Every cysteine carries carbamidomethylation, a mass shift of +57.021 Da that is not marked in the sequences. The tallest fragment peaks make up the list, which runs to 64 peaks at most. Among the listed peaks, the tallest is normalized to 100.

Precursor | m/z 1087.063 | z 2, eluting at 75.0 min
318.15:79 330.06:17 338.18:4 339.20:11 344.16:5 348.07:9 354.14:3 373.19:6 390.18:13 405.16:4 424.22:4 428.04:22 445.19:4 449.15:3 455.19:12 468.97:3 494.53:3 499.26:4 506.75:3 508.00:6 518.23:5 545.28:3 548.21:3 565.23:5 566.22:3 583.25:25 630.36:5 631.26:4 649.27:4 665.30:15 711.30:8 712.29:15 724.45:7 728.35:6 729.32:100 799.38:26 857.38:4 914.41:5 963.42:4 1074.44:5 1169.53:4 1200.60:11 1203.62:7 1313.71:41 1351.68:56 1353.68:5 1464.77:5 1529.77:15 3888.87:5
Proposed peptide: GLM(+15.99)LNVTDPASIESVLENVR [0.90]
Molecular formula: C92H157N25O33S
Matched intensity: 24%
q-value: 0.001
Order taken from the database: G1-M3, L4-N5, T7-D8, P9-V15, L16-R20
Ions assigned:
* 630.36 = y5
* 1313.71 = y12
* 1529.77 = y14
* 318.15 = b3
* 545.28 = b5
* 499.26 = y4-H2O

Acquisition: The sample was digested using trypsin.